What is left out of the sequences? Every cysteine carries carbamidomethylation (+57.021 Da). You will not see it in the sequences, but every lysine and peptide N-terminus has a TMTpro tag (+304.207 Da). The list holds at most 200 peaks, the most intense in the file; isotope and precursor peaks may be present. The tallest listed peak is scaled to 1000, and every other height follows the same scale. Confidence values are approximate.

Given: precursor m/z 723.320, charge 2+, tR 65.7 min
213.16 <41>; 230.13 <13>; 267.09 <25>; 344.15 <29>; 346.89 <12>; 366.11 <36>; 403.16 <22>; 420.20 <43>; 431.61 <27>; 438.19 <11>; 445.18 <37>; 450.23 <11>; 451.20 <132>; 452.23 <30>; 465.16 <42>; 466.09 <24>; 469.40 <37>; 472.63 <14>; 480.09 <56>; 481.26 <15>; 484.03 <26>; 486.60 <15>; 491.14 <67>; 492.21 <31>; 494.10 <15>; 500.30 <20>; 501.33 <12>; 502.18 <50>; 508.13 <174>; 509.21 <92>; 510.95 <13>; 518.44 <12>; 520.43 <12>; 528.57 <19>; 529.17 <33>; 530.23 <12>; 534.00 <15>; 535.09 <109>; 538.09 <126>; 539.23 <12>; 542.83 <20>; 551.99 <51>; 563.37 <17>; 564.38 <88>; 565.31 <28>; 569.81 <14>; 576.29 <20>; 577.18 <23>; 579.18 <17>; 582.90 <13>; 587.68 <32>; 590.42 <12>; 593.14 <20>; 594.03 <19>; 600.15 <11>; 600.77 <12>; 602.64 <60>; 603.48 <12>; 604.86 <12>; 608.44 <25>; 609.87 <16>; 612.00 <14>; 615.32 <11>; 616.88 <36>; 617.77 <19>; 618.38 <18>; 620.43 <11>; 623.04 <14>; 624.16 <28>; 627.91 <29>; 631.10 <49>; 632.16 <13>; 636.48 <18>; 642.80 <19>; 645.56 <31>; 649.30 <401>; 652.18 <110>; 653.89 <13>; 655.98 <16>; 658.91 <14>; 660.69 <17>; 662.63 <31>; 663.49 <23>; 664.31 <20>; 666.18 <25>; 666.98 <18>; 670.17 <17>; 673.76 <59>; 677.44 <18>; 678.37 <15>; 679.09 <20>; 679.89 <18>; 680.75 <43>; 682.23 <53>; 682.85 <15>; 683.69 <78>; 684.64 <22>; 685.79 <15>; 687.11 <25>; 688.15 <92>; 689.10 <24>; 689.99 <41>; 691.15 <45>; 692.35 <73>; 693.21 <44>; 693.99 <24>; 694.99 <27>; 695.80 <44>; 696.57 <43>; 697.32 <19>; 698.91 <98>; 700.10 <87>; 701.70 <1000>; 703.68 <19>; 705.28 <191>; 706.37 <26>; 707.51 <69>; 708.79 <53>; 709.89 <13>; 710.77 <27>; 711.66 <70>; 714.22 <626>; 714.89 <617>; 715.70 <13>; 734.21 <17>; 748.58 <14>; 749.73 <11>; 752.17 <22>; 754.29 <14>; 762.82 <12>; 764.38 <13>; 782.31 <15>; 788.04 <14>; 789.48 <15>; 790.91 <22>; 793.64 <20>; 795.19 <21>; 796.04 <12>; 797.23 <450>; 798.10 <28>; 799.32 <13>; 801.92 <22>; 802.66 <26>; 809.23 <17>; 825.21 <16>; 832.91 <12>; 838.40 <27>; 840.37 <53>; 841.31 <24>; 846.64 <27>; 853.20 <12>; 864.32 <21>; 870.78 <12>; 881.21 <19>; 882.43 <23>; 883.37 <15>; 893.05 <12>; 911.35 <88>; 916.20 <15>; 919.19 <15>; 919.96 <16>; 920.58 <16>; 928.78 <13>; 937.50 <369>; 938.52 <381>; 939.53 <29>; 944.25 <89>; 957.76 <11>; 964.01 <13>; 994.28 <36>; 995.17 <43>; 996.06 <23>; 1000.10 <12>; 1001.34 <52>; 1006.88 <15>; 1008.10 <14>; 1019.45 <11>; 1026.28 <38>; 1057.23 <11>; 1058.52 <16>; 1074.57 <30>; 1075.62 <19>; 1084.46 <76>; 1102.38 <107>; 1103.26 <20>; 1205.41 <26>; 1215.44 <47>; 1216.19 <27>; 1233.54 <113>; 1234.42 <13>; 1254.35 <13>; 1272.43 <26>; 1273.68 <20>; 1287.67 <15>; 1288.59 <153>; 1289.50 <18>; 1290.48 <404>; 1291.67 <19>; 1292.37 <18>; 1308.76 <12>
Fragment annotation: 213.16 y2 +GH | 344.15 y3 +M | 445.18 y4 +T | 502.18 y5 +G | 649.30 y6 +F | 911.35 y8 +FD | 1026.28 y9 +D | 420.20 b1 +D | 535.09 b2 +D | 682.23 b3 +F | 797.23 b4 +D | 944.25 b5 +F | 1001.34 b6 +G | 1102.38 b7 +T | 1233.54 b8 +M | 1290.48 b9 +G | 484.03 y5-H2O | 631.10 y6-H2O | 1084.46 b7-H2O | 1215.44 b8-H2O | 1272.43 b9-H2O | 714.22 precursor-H2O++ | 632.16 y6-H2O M+1 | 798.10 b4 M+1 | 1103.26 b7 M+1 | 1234.42 b8 M+1 | 1291.67 b9 M+1
Peptide call: DDFDFGTMGH [99%]
Modified residues: only the fixed ones; Matched intensity: 29%; Backbone bonds with an ion: 9 of 9; Source protein: NAD(P) transhydrogenase, mitochondrial (NNT, Q13423); Residues: 412-421; Protein's organism: Homo sapiens; Cleavage: one end was not made by the enzyme

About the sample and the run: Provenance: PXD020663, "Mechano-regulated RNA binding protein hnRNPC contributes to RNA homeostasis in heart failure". The origin of the sample is Homo sapiens. The digesting enzyme was trypsin. Mass spectrometer Orbitrap Fusion Lumos, fragmentation CID. Fragment tolerance: 0.5 m/z.